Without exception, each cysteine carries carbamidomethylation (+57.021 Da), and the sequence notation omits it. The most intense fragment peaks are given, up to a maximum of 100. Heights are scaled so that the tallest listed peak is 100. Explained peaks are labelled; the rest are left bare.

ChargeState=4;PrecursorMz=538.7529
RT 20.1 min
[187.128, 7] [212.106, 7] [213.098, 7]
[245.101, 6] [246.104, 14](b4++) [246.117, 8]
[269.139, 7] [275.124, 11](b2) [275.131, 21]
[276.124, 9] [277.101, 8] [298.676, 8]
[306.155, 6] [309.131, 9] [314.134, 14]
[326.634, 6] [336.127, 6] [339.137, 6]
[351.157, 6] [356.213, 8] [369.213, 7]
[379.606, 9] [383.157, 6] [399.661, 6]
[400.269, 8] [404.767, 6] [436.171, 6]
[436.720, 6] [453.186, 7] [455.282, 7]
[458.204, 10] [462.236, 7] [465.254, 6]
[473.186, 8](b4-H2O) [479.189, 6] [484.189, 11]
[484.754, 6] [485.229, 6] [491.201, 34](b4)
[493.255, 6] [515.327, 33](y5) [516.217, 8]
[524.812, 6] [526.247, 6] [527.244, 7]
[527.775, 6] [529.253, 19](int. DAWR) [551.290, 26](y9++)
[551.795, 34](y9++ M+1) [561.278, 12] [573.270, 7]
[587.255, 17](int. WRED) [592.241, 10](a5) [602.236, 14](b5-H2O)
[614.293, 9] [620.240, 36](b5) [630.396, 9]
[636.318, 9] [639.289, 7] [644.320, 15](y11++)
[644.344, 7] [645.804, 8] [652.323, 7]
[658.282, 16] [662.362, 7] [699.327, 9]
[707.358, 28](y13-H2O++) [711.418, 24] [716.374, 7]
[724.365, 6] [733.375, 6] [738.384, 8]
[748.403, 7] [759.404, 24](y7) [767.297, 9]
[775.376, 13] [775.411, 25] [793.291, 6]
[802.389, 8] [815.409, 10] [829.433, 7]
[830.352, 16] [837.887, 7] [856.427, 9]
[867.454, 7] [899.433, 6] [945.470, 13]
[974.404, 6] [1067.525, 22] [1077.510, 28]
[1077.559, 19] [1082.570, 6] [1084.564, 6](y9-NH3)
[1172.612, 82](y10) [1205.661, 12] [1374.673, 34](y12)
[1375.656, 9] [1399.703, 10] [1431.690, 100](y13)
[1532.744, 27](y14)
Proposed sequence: HHTDETGSDAWREDGLVAR
Certainty: confident, 99%
Modified residues: none
Molecular formula: C89H134N30O33
Error: +4.4 ppm
Bond coverage: 10 of 18
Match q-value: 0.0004
Source protein: Delta-aminolevulinic acid dehydratase (hemB, P0ACB2)
Residues: 83-101
Species: Escherichia coli
Neutral mass: 2150.982 Da
Cleavage: one end was not made by the enzyme
Order taken from the database: T3-D4, W11-R12, E13-D14, G15-R19

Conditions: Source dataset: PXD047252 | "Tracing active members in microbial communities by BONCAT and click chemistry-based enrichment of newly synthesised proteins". The study covers Saccharomyces cerevisiae and Escherichia coli str. K-12 substr. W3110. The digest was prepared with trypsin. Source instrument: Bruker Daltonics timsTOF series.